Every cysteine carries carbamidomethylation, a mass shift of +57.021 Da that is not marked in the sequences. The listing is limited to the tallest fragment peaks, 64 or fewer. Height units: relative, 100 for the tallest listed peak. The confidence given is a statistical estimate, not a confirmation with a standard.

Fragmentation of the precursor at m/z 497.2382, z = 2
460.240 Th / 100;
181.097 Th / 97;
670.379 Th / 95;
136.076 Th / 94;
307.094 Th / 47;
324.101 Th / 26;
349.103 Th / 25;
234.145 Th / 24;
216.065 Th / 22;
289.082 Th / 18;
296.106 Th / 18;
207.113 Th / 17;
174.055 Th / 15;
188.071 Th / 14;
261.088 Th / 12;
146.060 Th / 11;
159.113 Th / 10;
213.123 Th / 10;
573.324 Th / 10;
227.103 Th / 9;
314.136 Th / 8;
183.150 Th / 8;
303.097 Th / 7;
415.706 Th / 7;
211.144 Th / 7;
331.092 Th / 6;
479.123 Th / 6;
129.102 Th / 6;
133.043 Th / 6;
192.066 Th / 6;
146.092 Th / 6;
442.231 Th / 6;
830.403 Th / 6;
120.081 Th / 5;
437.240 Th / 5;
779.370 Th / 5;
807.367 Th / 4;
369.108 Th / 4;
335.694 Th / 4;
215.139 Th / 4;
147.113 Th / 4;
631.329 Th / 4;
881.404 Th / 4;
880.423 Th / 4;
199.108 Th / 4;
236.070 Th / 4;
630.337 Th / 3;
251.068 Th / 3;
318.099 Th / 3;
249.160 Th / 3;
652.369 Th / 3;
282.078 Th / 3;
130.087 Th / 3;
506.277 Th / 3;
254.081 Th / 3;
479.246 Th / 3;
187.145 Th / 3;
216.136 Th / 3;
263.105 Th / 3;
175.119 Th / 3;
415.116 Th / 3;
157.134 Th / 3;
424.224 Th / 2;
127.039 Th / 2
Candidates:
  YCPLPESK: almost certain
Modified residues: only the fixed ones; Chemical formula: C44H68N10O14S; Calculated monoisotopic mass: 992.4637 Da; Error: -1.9 ppm; Backbone bonds with an ion: 6 of 7; From protein: DNA, SC005 (AO090005000897, Q2URB2); Protein positions: 59-66; Observed mass: 992.462 Da; Cleavage: one end was not made by the enzyme; Residues whose order the peaks leave open: P5-E6
Peak assignments:
129.102  y1-H2O
130.087  y1-NH3
133.043  Imm-C(cam)
136.076  Imm-Y
147.113  y1
183.150  int(PL-CO)
199.108  int(PE-CO)
211.144  int(PL)
216.136  y2-H2O
227.103  int(PE)
234.145  y2
296.106  a2
314.136  int(PES)
324.101  b2
335.694  y6++
415.706  y7++
437.240  int(PLPE)
442.231  y4-H2O
460.240  y4
573.324  y5
652.369  y6-H2O
670.379  y6
830.403  y7

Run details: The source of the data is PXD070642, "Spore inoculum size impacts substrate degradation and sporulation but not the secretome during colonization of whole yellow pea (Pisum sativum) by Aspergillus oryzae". The study covers Lathyrus oleraceus and Aspergillus oryzae RIB40. Aqueous extracts of colonized peas; SDC lysis, TCEP/CAA reduction-alkylation, Lys-C/trypsin digestion, C18 cleanup; nanoLC C18 85 min gradient, Orbitrap Exploris 480 DDA HCD, technical triplicates. The digest was prepared with trypsin. Source instrument: Orbitrap Exploris 480.